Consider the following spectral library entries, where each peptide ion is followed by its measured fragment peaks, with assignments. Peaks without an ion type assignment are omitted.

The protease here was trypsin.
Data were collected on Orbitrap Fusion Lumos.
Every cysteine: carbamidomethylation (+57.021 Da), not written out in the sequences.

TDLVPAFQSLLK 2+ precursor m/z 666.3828
129.102 : 13 [y1-H2O]
130.086 : 6 [y1-NH3]
147.112 : 12 [y1]
189.087 : 4 [a2]
217.082 : 36 [b2]
302.170 : 7 [a3]
316.165 : 5 [int PAF]
330.167 : 39 [b3]
444.224 : 10 [int PAFQ]
460.310 : 9 [y4]
531.257 : 5 [int PAFQS]
644.338 : 7 [int PAFQSL]
735.439 : 11 [y6]
806.476 : 7 [y7]
903.532 : 100 [y8]
1002.598 : 5 [y9]
Estimated confidence: 99%

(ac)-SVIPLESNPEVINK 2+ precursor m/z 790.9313
147.113 : 10 [y1]
183.149 : 27 [int IP-CO]
211.108 : 63 [b2-H2O]
211.144 : 22 [int IP]
215.139 : 17 [int LE-CO]
227.103 : 14 [int PE]
229.118 : 39 [b2]
243.134 : 41 [int LE]
261.156 : 23 [y2]
314.208 : 8 [a3]
326.171 : 25 [int PEV]
340.187 : 28 [int PLE]
342.202 : 12 [b3]
374.240 : 18 [y3]
427.218 : 10 [int PLES]
439.256 : 10 [b4]
473.308 : 11 [y4]
541.262 : 23 [int PLESN]
553.297 : 6 [int PEVIN]
620.332 : 12 [y11 2+]
682.376 : 7 [y6-NH3]
699.404 : 62 [y6]
813.444 : 11 [y7]
900.479 : 25 [y8]
961.492 : 6 [b9-H2O]
979.512 : 13 [b9]
1011.509 : 7 [y9-H2O]
1029.522 : 28 [y9]
1142.604 : 20 [y10]
1222.626 : 14 [y11-NH3]
1239.650 : 100 [y11]
Estimated confidence: 99%